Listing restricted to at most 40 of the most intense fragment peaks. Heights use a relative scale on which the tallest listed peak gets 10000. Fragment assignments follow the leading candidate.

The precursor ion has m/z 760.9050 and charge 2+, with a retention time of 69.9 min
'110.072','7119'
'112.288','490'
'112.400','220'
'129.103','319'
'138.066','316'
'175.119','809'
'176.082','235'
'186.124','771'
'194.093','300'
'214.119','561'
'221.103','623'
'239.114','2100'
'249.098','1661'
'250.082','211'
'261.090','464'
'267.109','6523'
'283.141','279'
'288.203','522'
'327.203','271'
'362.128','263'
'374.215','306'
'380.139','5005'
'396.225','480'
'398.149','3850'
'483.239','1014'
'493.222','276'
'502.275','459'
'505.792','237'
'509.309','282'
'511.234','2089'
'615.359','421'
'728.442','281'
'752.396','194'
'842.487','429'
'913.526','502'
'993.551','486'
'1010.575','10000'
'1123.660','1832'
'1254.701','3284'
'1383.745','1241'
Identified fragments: y9 (1010.575) | imm. H (110.072) | b2 (267.109) | b3-H2O (380.139) | b3 (398.149) | y11 (1254.701) | a2 (239.114) | b4 (511.234) | y10 (1123.660) | b2-H2O (249.098) | y12 (1383.745) | a4 (483.239) | y1 (175.119) | y8 (913.526) | y9-NH3 (993.551) | int(LPAN) (396.225) | int(EM) (261.090) | y4 (502.275) | y7 (842.487) | y5 (615.359) | y3 (374.215) | int(PANLI) (509.309) | y6 (728.442) | int(PAN) (283.141) | b4-H2O (493.222) | y9^2 (505.792) | precursor-NH3^2 (752.396)
Peptide call: HEMLPANLIQAQR (prob. 99%)
Modifications: none | Chemical formula: C65H109N21O19S | Intensity explained: 91% | Bonds covered: 11 of 12 | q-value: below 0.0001 | Source protein: 6-phosphogluconate dehydrogenase, decarboxylating (Pgd, Q9DCD0) | Location: 435-447 | Taxon: Mus musculus

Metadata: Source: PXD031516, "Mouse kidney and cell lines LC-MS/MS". The origin of the sample is Mus musculus. Sample details: genotype: wild type. Proteins were subjected to digestion with trypsin. MS2 fragmentation method: HCD.